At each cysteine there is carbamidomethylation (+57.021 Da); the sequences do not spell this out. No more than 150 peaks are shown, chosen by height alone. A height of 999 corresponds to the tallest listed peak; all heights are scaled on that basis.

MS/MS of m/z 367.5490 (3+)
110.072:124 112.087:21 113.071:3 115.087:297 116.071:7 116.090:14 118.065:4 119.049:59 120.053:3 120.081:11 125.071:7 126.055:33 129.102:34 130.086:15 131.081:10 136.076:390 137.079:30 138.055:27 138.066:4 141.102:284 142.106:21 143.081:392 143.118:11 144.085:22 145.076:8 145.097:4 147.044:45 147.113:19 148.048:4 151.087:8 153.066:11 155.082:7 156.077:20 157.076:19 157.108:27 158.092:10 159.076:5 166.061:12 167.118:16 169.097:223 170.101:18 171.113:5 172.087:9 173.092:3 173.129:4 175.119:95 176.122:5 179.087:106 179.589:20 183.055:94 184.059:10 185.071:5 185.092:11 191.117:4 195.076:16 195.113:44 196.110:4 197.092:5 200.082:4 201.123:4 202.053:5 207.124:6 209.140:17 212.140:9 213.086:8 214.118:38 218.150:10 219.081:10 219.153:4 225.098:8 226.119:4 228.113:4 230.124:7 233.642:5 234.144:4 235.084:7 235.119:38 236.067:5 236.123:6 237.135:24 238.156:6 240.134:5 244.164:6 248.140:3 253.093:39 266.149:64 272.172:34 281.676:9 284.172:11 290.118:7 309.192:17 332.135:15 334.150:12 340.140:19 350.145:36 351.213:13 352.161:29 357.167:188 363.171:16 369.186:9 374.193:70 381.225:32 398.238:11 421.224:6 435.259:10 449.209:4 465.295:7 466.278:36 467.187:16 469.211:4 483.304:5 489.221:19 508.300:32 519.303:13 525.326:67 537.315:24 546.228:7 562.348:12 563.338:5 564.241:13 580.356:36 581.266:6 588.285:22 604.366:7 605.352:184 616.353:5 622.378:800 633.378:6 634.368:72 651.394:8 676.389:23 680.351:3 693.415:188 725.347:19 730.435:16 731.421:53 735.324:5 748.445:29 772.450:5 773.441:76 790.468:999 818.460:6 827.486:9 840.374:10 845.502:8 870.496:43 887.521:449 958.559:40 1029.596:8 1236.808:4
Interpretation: AAAPPAPPRPR, confident, 99%
Calculated monoisotopic mass: 1099.6251 Da
Mass error: +0.1 ppm
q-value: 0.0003
Annotation:
- y1, 175.119
- y2, 272.172
- y4, 525.326
- y5, 622.378
- y6, 693.415
- y7, 790.468
- y8, 887.521
- y9, 958.559
- y10, 1029.596
- b2, 143.081
- b3, 214.118
- y1-H2O, 157.108
- y1-NH3, 158.092
- y4-NH3, 508.300
- y5-NH3, 605.352
- y6-NH3, 676.389
- y7-NH3, 773.441
- y8-NH3, 870.496
- b2-H2O, 125.071
- b3-H2O, 196.110
- a2, 115.087
- internal-AP-CO, 141.102
- internal-PP-CO, 167.118
- internal-AP, 169.097
- internal-PP, 195.113
- internal-AAP, 240.134
- internal-APP, 266.149
- internal-PPR, 351.213
- internal-PAPPR, 519.303
- internal-PPAPPR, 616.353
- immonium R-NH3, 112.087
- a2 isotope, 116.090
- internal-AP-CO isotope, 142.106
- b2 isotope, 144.085
- internal-AP isotope, 170.101
- y1 isotope, 176.122

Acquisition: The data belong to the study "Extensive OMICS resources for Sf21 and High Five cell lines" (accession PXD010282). Organisms in this study: Spodoptera frugiperda and Trichoplusia ni. Conditions of this sample: strain: Sf21; material: cells; extract: tryptic peptides, high pH reversed-phase prefractionated; method: MaxQuant Andromeda peak list, HCD FTMS. Enzymatic digestion was performed using trypsin. Multiply charged fragments may be listed at their singly charged m/z, since the data were charge-deconvoluted.